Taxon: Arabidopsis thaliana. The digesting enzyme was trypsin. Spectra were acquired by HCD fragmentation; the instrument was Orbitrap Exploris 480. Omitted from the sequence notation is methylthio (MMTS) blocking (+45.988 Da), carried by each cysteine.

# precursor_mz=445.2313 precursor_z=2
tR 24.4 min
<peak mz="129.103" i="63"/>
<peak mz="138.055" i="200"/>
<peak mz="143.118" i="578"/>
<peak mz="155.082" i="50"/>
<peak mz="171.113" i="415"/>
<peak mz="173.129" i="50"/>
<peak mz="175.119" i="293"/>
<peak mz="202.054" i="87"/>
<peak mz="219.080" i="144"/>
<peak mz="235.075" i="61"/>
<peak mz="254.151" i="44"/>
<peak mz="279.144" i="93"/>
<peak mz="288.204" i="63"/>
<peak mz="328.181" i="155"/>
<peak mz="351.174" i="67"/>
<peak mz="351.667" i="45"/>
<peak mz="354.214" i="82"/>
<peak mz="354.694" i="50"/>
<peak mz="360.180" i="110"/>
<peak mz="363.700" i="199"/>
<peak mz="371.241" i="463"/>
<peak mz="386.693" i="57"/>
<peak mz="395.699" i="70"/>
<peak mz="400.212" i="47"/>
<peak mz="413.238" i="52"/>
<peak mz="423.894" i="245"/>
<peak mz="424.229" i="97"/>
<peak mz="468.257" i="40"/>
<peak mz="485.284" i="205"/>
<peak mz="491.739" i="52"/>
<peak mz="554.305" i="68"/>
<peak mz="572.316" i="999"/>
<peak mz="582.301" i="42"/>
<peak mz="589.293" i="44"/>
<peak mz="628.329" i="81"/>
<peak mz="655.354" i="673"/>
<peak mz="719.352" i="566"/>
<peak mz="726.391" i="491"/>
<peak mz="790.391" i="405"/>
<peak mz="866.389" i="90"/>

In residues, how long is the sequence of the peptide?
8 residues in total.

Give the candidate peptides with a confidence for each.
#1 VAM[Oxidation]SNPVR, 0.99

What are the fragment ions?
572.316 → y5
655.354 → y6-CH4SO
143.118 → a2
719.352 → y6
726.391 → y7-CH4SO
371.241 → y3
171.113 → b2
790.391 → y7
175.119 → y1
485.284 → y4
363.700 → y7-CH4SO++
328.181 → y6-CH4SO++
219.080 → internal AM[Oxidation]
360.180 → y6++
354.214 → y3-NH3
395.699 → y7++
554.305 → y5-H2O
351.174 → y6-H2O++
235.075 → internal M[Oxidation]S
386.693 → y7-H2O++
351.667 → y6-NH3++
254.151 → b3-CH4SO
468.257 → y4-NH3